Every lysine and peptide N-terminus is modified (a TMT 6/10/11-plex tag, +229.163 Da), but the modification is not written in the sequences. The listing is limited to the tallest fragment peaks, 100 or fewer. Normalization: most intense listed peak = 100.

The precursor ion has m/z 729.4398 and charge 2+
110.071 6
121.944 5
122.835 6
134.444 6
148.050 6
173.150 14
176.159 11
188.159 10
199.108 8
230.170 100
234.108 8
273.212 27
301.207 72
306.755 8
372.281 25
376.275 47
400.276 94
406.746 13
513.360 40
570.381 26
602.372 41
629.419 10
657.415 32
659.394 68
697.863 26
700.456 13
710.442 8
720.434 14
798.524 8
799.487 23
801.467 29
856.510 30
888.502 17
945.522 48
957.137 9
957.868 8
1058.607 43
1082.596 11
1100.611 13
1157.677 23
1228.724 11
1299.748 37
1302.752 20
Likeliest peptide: AVLGSAAGPEK (prob. 99%)
Molecular formula: C59[13C]8H114N14[15N]2O19
Calculated monoisotopic mass: 1456.8655 Da
Intensity explained: 77%
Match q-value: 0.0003
Order not fixed by the main ion series: P9-E10
What each peak is: 376.28 (y1), 602.37 (y3), 659.39 (y4), 801.47 (y6), 888.50 (y7), 945.52 (y8), 1058.61 (y9), 1157.68 (y10), 301.21 (b1), 400.28 (b2), 513.36 (b3), 570.38 (b4), 657.42 (b5), 799.49 (b7), 856.51 (b8), 1082.60 (b10), 710.44 (b6-H2O), 273.21 (a1), 372.28 (a2), 629.42 (a5), 720.43 (prec-H2O^2+), 230.17 (tag ion)

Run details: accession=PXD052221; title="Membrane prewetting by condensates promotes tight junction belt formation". The analysed material came from Canis lupus familiaris. Conditions of this sample: strain: MDCK-II. The protein sample was treated with trypsin for digestion. Tandem mass spectra were obtained on Orbitrap Fusion Lumos.